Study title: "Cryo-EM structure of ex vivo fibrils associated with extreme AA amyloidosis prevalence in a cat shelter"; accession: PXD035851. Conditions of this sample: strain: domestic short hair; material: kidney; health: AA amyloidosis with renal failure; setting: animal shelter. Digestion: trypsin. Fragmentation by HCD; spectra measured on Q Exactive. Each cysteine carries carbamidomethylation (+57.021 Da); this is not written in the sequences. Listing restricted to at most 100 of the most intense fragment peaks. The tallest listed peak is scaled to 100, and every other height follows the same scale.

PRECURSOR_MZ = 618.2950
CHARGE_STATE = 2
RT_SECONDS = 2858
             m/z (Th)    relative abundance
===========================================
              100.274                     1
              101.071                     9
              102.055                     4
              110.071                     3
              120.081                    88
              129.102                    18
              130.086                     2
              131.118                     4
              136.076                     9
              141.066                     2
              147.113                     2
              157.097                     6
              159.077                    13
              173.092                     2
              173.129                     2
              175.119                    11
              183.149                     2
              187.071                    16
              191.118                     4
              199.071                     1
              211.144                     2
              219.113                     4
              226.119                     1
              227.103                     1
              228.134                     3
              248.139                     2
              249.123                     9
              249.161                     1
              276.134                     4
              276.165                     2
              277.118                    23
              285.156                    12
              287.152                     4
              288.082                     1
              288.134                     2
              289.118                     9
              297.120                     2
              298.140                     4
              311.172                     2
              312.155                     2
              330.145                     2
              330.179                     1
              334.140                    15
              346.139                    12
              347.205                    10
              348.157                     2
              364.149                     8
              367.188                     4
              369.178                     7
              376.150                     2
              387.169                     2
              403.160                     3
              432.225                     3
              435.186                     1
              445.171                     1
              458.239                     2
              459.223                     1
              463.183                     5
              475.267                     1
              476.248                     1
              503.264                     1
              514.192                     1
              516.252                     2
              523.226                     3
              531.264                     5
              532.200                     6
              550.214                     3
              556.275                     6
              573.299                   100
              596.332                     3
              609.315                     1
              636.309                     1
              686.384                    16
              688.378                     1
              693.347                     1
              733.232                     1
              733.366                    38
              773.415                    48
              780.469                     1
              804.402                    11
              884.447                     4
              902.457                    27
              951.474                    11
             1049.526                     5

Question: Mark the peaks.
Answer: 102.055 Imm-E, 120.081 Imm-F, 159.077 a2, 173.092 int. AT, 175.119 y1, 183.149 int. IP-CO, 187.071 b2, 191.118 int. AF-CO, 211.144 int. IP, 219.113 int. AF, 227.103 int. PE, 249.123 int. FE-CO, 276.165 y2, 277.118 int. FE, 287.152 y5²⁺, 298.140 int. PEA, 330.145 int. AFE-H2O, 330.179 y3-NH3, 334.140 b3, 346.139 int. FES-H2O, 347.205 y3, 348.157 int. AFE, 364.149 int. FES, 435.186 a4, 445.171 b4-H2O, 458.239 y4-H2O, 459.223 y4-NH3, 463.183 b4, 476.248 y4, 532.200 b5-H2O, 550.214 b5, 556.275 y5-NH3, 573.299 y5, 686.384 y6, 773.415 y7, 884.447 y8-H2O, 902.457 y8, 1049.526 y9

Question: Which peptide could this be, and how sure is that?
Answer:
#1 DAFESIPEATR (prob. 90%)

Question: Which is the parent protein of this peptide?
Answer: Apolipoprotein C-I (APOC1, P0DM82), residues 50 to 60 (not unique: other genes encoding it, 1).

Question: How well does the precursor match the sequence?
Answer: The calculated value is m/z 618.2988, and the resulting error is -6.1 ppm.

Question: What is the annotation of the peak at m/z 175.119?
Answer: For m/z 175.119, the assignment is y1: the last residue (R), charge 1+.

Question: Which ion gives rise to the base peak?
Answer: The peak at m/z 573.299 comes from y5, that is, the last 5 residues (PEATR), charge 1+.